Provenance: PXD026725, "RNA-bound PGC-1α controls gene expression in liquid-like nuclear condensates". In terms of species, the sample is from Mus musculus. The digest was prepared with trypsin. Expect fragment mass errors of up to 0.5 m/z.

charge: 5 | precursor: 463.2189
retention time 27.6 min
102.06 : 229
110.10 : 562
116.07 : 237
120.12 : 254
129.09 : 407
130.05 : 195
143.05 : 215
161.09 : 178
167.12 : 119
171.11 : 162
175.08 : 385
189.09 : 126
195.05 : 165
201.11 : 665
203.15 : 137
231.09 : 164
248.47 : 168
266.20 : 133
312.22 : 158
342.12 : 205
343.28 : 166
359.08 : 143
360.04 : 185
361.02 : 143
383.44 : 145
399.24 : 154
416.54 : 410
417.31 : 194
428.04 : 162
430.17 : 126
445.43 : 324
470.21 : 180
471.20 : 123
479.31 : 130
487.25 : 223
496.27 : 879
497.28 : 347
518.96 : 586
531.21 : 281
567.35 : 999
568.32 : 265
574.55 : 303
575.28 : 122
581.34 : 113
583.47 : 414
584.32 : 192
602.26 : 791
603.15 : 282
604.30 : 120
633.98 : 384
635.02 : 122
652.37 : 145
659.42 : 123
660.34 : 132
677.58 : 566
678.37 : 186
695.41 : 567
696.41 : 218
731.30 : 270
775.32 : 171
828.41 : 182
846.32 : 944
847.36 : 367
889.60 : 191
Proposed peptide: ASRGDDEDISTEFGHKAPSHR (99%)
Formula: C95H146N32O36
Calculated monoisotopic mass: 2311.0577 Da
Bonds covered: 15 of 20
Source protein: Histidine-rich calcium-binding protein (Hrc, Q9WVE4)
Location: 465-485
Organism: Mus musculus
Identified fragments:
102.06 : 229 "unassigned"
110.10 : 562 "immonium H"
116.07 : 237 "unassigned"
120.12 : 254 "immonium F"
129.09 : 407 "unassigned"
130.05 : 195 "unassigned"
143.05 : 215 "unassigned"
161.09 : 178 "unassigned"
167.12 : 119 "unassigned"
171.11 : 162 "unassigned"
175.08 : 385 "y1"
189.09 : 126 "unassigned"
195.05 : 165 "unassigned"
201.11 : 665 "unassigned"
203.15 : 137 "unassigned"
231.09 : 164 "unassigned"
248.47 : 168 "unassigned"
266.20 : 133 "unassigned"
312.22 : 158 "y2"
342.12 : 205 "unassigned"
343.28 : 166 "unassigned"
359.08 : 143 "unassigned"
360.04 : 185 "unassigned"
361.02 : 143 "unassigned"
383.44 : 145 "unassigned"
399.24 : 154 "y3"
416.54 : 410 "unassigned"
417.31 : 194 "unassigned"
428.04 : 162 "unassigned"
430.17 : 126 "unassigned"
445.43 : 324 "y8(2+)"
470.21 : 180 "b5-NH3"
471.20 : 123 "unassigned"
479.31 : 130 "unassigned"
487.25 : 223 "b5"
496.27 : 879 "y4"
497.28 : 347 "y4 iso1"
518.96 : 586 "y9(2+)"
531.21 : 281 "unassigned"
567.35 : 999 "y5"
568.32 : 265 "y5 iso1"
574.55 : 303 "b11(2+)"
575.28 : 122 "unassigned"
581.34 : 113 "unassigned"
583.47 : 414 "y10(2+)"
584.32 : 192 "unassigned"
602.26 : 791 "b6"
603.15 : 282 "b6 iso1"
604.30 : 120 "unassigned"
633.98 : 384 "y11(2+)"
635.02 : 122 "unassigned"
652.37 : 145 "unassigned"
659.42 : 123 "unassigned"
660.34 : 132 "unassigned"
677.58 : 566 "y12(2+)"
678.37 : 186 "unassigned"
695.41 : 567 "y6"
696.41 : 218 "y6 iso1"
731.30 : 270 "b7"
775.32 : 171 "unassigned"
828.41 : 182 "unassigned"
846.32 : 944 "b8"
847.36 : 367 "b8 iso1"
889.60 : 191 "y8"